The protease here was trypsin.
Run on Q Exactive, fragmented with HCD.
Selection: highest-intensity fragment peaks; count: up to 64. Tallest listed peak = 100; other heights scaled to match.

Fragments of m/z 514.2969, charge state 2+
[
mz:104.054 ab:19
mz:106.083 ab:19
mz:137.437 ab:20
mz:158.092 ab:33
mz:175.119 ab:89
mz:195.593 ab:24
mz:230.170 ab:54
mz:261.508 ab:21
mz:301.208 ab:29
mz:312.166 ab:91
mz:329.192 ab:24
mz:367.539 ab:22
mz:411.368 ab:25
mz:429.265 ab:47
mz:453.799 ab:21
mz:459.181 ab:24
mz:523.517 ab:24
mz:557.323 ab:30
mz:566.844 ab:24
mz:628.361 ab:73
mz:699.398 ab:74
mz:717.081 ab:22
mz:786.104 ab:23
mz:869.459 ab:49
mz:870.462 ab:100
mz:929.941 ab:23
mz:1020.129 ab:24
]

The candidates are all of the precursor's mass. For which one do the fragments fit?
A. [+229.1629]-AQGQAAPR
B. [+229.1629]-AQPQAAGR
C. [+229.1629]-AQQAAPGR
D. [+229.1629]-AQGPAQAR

C, which is [+229.1629]-AQQAAPGR. The counts of b and y ions that match are 3 for A, 3 for B, 7 for C and 3 for D.

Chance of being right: 99%
Annotated peaks:
158.092  y1-NH3+
175.119  y1+
230.170  cleaved tag
301.208  b1+
312.166  y3-NH3+
329.192  y3+
429.265  b2+
557.323  b3+
628.361  b4+
699.398  b5+